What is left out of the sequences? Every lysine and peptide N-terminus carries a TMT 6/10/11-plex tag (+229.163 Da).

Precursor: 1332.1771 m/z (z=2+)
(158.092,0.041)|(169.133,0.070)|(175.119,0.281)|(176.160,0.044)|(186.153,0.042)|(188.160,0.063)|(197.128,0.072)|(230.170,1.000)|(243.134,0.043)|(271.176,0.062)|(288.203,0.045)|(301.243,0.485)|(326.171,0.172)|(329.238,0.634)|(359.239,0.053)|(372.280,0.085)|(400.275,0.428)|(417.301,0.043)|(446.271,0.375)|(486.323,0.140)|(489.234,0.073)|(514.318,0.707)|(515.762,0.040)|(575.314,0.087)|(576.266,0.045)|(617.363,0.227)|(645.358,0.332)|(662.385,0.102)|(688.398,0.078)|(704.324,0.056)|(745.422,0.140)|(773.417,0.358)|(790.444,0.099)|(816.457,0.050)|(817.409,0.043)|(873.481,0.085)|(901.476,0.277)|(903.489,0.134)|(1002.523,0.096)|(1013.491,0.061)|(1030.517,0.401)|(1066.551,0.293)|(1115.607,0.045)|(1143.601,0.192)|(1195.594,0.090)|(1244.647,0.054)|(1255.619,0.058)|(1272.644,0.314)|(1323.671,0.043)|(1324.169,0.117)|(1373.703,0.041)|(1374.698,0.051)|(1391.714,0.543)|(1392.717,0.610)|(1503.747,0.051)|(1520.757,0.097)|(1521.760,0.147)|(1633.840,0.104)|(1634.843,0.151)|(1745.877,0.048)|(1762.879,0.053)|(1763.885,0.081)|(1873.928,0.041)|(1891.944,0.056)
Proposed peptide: VANMQQELEPVEYSQLESALR
Assignment confidence: high
Not ruled out: none
Chemical formula: C112[13C]4H188N29[15N]O39S; Calculated monoisotopic mass: 2662.3475 Da; Mass error: -3.0 ppm; Explained intensity: 94%; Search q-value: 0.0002; Protein: Muscle-specific protein 300 kDa (Msp300, M9MRD1)
Interpreted peaks: 175.119 y1, 288.203 y2, 359.239 y3, 446.271 y4, 575.314 y5, 688.398 y6, 816.457 y7, 903.489 y8, 1066.551 y9, 1195.594 y10, 1391.714 y12, 1520.757 y13, 1633.840 y14, 1762.879 y15, 329.238 b1, 400.275 b2, 514.318 b3, 645.358 b4, 773.417 b5, 901.476 b6, 1030.517 b7, 1143.601 b8, 1272.644 b9, 158.092 y1-NH3, 271.176 y2-NH3, 1373.703 y12-H2O, 1374.698 y12-NH3, 1873.928 y16-NH3, 1013.491 b7-NH3, 1255.619 b9-NH3, 301.243 a1, 372.280 a2, 486.323 a3, 617.363 a4, 745.422 a5, 873.481 a6, 1002.523 a7, 1115.607 a8, 1244.647 a9, 1323.671 parent-NH3 2+, 169.133 internal PV-CO, 197.128 internal PV, 243.134 internal EL, 326.171 internal EPV, 489.234 internal PVEY, 576.266 internal PVEYS, 704.324 internal PVEYSQ, 230.170 tag ion, 1324.169 parent-NH3 2+ M+1, 1392.717 y12 M+1, 1521.760 y13 M+1, 1634.843 y14 M+1, 1763.885 y15 M+1

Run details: Species sampled: Drosophila melanogaster. Sample conditions: run type: fraction series; strain: w1118; material: thorax (skeletal muscle), male; mixed conditions: age 1 week and 8 weeks; fraction: 11. Digestion was done with trypsin. Instrument used: Orbitrap Fusion. Fragmentation used: HCD.